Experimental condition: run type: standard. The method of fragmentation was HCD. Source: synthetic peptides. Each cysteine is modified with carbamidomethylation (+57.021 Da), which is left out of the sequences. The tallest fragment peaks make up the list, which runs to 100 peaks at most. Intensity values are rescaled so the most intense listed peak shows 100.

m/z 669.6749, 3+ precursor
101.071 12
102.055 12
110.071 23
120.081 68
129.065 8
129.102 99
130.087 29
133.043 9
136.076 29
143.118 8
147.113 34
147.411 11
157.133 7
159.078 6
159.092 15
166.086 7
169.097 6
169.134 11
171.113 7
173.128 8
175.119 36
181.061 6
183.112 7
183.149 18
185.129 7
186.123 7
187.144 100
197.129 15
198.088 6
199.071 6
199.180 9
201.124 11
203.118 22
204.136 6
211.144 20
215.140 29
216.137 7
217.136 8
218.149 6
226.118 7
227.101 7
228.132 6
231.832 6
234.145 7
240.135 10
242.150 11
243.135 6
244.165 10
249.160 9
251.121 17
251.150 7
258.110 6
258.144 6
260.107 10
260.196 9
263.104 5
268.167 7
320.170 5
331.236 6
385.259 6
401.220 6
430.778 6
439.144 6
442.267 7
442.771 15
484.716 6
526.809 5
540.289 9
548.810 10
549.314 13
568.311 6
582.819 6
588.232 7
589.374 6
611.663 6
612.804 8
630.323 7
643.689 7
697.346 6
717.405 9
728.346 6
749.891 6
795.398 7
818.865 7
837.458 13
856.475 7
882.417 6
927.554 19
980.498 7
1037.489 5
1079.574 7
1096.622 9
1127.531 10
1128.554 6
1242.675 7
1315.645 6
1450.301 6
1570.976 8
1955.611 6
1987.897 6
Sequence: TIFMQEDTNPLEKEALK
Confidence: 90%
Error: -0.1 ppm; Explained intensity: 38%; Cleavages seen: 6 of 16; Measured neutral mass: 2006.003 Da
Peak identities:
mz,ion
101.071,imm(Q)
102.055,imm(E)
120.081,imm(F)
129.102,y(1)-H2O
130.087,y(1)-NH3
147.113,y(1)
187.144,a(2)
197.129,b(2)-H2O
215.140,b(2)
260.196,y(2)
331.236,y(3)
442.267,y(4)-H2O
717.405,y(6)
927.554,y(8)